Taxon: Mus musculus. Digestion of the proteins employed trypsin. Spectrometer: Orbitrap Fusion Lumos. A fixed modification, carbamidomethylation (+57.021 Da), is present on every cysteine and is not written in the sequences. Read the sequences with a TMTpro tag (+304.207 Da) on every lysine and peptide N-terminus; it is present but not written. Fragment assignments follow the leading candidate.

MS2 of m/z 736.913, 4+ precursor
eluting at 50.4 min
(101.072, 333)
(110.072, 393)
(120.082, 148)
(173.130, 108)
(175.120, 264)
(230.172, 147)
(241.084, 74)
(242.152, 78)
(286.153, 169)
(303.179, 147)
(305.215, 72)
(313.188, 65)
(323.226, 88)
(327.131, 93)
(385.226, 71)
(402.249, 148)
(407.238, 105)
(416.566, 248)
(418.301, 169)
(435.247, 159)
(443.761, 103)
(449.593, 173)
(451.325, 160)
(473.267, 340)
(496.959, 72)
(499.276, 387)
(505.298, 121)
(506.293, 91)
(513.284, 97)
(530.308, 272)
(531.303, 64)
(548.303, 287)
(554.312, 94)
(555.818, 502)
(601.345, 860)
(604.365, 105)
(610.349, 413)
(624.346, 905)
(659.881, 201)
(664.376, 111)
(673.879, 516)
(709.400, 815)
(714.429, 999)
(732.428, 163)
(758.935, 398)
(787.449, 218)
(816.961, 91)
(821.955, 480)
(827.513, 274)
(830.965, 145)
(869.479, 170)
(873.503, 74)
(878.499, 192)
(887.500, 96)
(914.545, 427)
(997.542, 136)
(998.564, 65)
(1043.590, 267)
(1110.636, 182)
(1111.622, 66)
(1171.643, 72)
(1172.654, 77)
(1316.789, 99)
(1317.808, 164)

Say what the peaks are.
{"immonium Q": 101.072, "immonium H": 110.072, "y1": 175.120, "int. QL": 242.152, "y2-NH3": 286.153, "y2": 303.179, "tag ion": 305.215, "int. LAQ": 313.188, "y3-NH3": 385.226, "y3": 402.249, "b8^3+": 416.566, "b5^2+": 435.247, "b9^3+": 449.593, "b10^3+": 473.267, "b6^2+": 499.276, "b2": 505.298, "b11^3+": 506.293, "y4-NH3": 513.284, "y4": 530.308, "b13^3+": 554.312, "b7^2+": 555.818, "y5": 601.345, "b3": 604.365, "b8^2+": 624.346, "b9^2+": 673.879, "b10^2+": 709.400, "y6": 714.429, "b4": 732.428, "b11^2+": 758.935, "b12^2+": 787.449, "b13-H2O^2+": 821.955, "y7": 827.513, "b13^2+": 830.965, "b5": 869.479, "b14-H2O^2+": 878.499, "b14^2+": 887.500, "y8": 914.545, "b6": 997.542, "y9": 1043.590, "b7": 1110.636, "y10": 1171.643, "b19^2+": 1172.654}

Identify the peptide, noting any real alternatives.
AEVQHQLHVAVGSLQESILAQVQR (prob. 0.99)

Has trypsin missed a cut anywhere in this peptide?
The peptide contains none.

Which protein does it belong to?
Enhancer of mRNA-decapping protein 4 (Edc4, Q3UJB9), residues 1203 to 1226.